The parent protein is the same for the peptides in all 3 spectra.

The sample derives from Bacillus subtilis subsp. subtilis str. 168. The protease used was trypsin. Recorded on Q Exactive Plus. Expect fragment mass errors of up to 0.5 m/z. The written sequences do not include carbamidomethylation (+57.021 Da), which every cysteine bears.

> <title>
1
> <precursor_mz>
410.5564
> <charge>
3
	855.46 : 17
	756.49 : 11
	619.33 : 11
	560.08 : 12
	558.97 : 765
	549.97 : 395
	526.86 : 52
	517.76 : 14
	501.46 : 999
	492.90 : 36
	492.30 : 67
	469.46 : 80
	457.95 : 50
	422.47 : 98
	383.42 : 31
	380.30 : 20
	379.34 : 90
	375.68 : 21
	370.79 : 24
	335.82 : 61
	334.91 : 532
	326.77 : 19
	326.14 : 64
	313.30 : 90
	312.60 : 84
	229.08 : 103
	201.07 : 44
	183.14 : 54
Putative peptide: IDSASHM(+15.99)IVLK
Match confidence: very strong, 99%
Labelled peaks:
619.33,y(5)
756.49,y(6)
422.47,y(7)++
457.95,y(8)++
501.46,y(9)++
334.91,y(9)+++
558.97,y(10)++
229.08,b(2)
492.30,y(9)-H2O++
549.97,y(10)-H2O++
201.07,a(2)

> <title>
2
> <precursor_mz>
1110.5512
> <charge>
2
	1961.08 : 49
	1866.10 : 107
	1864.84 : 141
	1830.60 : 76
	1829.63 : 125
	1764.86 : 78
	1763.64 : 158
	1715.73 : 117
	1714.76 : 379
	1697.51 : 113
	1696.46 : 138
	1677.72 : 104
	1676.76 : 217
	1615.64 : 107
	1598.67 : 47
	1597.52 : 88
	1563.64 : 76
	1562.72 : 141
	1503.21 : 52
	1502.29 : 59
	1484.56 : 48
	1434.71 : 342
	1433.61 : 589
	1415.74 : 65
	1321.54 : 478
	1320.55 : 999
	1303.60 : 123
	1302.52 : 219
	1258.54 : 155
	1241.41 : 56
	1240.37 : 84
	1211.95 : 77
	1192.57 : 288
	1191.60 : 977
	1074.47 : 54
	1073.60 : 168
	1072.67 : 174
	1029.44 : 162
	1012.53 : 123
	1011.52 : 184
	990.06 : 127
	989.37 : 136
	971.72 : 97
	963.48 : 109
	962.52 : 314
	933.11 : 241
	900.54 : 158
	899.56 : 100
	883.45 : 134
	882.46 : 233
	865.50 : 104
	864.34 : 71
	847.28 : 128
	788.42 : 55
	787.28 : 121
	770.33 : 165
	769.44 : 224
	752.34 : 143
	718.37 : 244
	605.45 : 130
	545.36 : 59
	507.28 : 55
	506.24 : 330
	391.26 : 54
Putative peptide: EIITSNEIETQDELVDMLK
Match confidence: very strong, 99%
Labelled peaks:
391.26,y(3)
506.24,y(4)
605.45,y(5)
718.37,y(6)
847.28,y(7)
962.52,y(8)
1191.60,y(10)
1320.55,y(11)
1433.61,y(12)
1562.72,y(13)
1676.76,y(14)
1864.84,y(16)
933.11,y(16)++
989.37,y(17)++
787.28,b(7)
900.54,b(8)
1029.44,b(9)
1258.54,b(11)
1615.64,b(14)
1714.76,b(15)
1302.52,y(11)-H2O
1415.74,y(12)-H2O
769.44,b(7)-H2O
1011.52,b(9)-H2O
1484.56,b(13)-H2O
882.46,b(8)-H2O or y(15)++
507.28,y(4) iso1
788.42,b(7) iso1
963.48,y(8) iso1
1012.53,b(9)-H2O iso1
1192.57,y(10) iso1
1321.54,y(11) iso1
1434.71,y(12) iso1
1563.64,y(13) iso1
1677.72,y(14) iso1
1715.73,b(15) iso1

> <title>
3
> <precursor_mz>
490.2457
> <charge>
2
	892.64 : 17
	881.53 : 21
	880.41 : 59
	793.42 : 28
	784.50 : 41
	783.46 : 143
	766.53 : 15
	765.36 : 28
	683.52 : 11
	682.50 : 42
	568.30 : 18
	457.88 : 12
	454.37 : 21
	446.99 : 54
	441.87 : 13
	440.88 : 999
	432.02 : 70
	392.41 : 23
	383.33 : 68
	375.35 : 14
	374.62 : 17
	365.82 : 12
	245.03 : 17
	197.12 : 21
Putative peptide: VPTNNGSYK
Match confidence: very strong, 99%
Labelled peaks:
454.37,y(4)
682.50,y(6)
783.46,y(7)
392.41,y(7)++
880.41,y(8)
440.88,y(8)++
197.12,b(2)
765.36,y(7)-H2O
383.33,y(7)-H2O++
683.52,y(6) iso1
784.50,y(7) iso1
881.53,y(8) iso1

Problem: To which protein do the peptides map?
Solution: Arginine repressor (argR, P17893).

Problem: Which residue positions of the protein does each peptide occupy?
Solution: EIITSNEIETQDELVDMLK (12-30), VPTNNGSYK (53-61), IDSASHMIVLK (87-97).

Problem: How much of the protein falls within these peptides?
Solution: The protein has 149 residues and they cover 39 of them (26%).